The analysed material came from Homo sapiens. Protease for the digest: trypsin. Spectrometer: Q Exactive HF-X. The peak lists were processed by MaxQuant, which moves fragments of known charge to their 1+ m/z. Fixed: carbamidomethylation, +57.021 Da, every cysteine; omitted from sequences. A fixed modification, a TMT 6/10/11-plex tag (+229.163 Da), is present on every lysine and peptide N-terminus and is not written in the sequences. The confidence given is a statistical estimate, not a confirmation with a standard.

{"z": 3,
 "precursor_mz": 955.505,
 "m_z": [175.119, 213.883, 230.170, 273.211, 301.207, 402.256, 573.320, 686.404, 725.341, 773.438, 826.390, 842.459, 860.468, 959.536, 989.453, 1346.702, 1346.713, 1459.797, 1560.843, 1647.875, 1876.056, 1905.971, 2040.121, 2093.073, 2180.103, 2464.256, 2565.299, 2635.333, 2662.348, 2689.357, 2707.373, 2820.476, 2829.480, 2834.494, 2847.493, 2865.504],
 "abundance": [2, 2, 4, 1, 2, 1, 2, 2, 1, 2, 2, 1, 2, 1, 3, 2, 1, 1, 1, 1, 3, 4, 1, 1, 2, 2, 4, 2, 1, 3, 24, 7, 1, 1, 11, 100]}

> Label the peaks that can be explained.
ion	m/z
y1 +R	175.12
y7	725.34
y8 +T	826.39
y9 +Y	989.45
y10 +K	1346.71
y11 +I	1459.80
y12 +T	1560.84
y13 +S	1647.88
y17	1905.97
b1 +A	301.21
b2 +T	402.26
b5 +GGG	573.32
b6 +L	686.40
b7 +S	773.44
b8 +S	860.47
b9 +V	959.54
b17	1876.06
b8-H2O	842.46
a1	273.21
cleaved tag	230.17

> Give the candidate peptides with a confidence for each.
ATGGGLSSVGGGSSTIKYTTTSSSSR (confidence 0.99)

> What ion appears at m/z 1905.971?
m/z 1905.971 corresponds to y17, i.e. the last 17 residues (GGGSSTIKYTTTSSSSR), charge 1+.

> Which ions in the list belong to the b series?
b1, b2, b5, b6, b7, b8, b9 and b17.